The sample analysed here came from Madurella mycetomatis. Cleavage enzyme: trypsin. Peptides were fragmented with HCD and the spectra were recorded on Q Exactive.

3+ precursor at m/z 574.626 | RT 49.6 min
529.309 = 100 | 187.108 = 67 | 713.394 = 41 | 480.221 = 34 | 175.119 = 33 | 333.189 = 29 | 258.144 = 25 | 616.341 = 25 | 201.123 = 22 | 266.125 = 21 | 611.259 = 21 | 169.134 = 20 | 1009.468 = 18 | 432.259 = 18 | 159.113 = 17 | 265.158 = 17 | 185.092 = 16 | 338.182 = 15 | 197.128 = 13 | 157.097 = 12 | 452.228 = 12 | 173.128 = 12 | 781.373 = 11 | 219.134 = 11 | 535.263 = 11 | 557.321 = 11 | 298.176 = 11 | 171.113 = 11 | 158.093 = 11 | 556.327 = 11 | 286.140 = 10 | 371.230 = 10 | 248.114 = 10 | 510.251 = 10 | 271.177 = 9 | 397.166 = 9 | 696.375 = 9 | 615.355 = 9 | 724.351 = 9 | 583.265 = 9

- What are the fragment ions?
  175.119: y1 +R
333.189: y3 +TG
432.259: y4 +V
529.309: y5 +P
265.158: y5^2
616.341: y6 +S
713.394: y7 +P
480.221: b5
611.259: b6 +M
724.351: b7 +L
781.373: b8 +G
1009.468: b10 +LD
158.093: y1-NH3
696.375: y7-NH3
187.108: a2
452.228: a5
583.265: a6
157.097: internal VG
169.134: internal PV-CO
171.113: internal LG
173.128: internal VT-CO
185.092: internal PS
197.128: internal PV
201.123: internal VT
258.144: internal VTG
266.125: internal GAH
286.140: internal GLD
298.176: internal PVT
397.166: internal GAHM

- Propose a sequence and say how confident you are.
  DVGAHMLGLDPSPVTGR
Assignment confidence: confident

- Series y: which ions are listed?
  y1, y3, y4, y5, y6 and y7.